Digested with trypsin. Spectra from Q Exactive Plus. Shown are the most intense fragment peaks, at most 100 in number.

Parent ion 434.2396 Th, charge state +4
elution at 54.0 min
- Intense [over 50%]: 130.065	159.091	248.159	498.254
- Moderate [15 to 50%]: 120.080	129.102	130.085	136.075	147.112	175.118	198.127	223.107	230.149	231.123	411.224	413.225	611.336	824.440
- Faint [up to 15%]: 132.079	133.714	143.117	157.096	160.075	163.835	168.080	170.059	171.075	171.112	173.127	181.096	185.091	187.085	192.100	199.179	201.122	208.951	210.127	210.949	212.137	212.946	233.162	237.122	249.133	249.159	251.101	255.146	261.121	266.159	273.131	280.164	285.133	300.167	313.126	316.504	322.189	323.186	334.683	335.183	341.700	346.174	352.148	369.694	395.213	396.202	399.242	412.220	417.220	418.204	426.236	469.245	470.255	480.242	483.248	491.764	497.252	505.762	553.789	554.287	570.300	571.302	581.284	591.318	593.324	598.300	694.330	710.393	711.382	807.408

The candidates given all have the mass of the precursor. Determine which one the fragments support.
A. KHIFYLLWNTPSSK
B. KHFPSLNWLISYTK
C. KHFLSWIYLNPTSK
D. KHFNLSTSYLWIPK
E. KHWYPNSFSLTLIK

KHFPSLNWLISYTK, listed as B.

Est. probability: 99%
Matched peaks: immonium F = 120.080, y1-H2O = 129.102, y1-NH3 = 130.085, immonium Y = 136.075, y1 = 147.112, internal PS-CO = 157.096, immonium W = 159.091, internal SL-CO = 173.127, internal PS = 185.091, internal SL = 201.122, internal SY-CO = 223.107, y2-H2O = 230.149, y2 = 248.159, b2-NH3 = 249.133, internal SY = 251.101, b2 = 266.159, internal HF = 285.133, internal WL = 300.167, internal SYT = 352.148, b3-H2O = 395.213, b3-NH3 = 396.202, y3 = 411.224, internal PSLN = 412.220, b3 = 413.225, y4-H2O = 480.242, b8-NH3++ = 497.252, y4 = 498.254, b8++ = 505.762, b9-NH3++ = 553.789, b9-NH3++ isotope = 554.287, y5-H2O = 593.324, y5 = 611.336, b6 = 710.393, internal PSLNWL = 711.382, b7-NH3 = 807.408, b7 = 824.440